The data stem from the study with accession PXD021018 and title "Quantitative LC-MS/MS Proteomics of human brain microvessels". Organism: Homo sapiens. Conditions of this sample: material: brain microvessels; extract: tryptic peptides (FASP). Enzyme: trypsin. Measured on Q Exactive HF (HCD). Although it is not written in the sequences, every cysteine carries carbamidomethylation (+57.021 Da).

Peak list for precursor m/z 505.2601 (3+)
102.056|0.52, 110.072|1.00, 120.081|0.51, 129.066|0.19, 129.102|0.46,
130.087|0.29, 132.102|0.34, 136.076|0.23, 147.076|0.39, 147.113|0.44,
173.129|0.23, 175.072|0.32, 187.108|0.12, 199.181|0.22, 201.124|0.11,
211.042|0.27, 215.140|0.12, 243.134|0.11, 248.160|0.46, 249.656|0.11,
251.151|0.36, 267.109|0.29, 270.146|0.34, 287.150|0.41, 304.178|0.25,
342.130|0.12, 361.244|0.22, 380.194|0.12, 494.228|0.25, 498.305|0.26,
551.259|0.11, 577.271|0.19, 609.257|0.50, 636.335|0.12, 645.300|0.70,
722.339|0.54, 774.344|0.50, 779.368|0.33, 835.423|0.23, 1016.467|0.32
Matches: {"FRPEDELEHLTK": "99%"}
Mods: none; Chemical formula: C67H104N18O22; Calculated monoisotopic mass: 1512.7573 Da; Precursor error: +0.8 ppm; Explained intensity: 62%; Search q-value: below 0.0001; Source protein: Lipoma-preferred partner (LPP, Q93052); Location: 387-398; Specificity: one end was not made by the enzyme; Stretches of unproven order: F1-R2, P3-D5, L7-E8
Peak annotations: 147.113 -> y1, 248.160 -> y2, 361.244 -> y3, 498.305 -> y4, 249.656 -> y4++, 304.178 -> b2, 645.300 -> b5, 774.344 -> b6, 1016.467 -> b8, 577.271 -> b9++, 129.102 -> y1-H2O, 130.087 -> y1-NH3, 287.150 -> b2-NH3, 215.140 -> int(LT), 243.134 -> int(EL), 251.151 -> int(HL), 267.109 -> int(EH), 342.130 -> int(PED), 380.194 -> int(LEH), 102.056 -> immonium E, 110.072 -> immonium H, 120.081 -> immonium F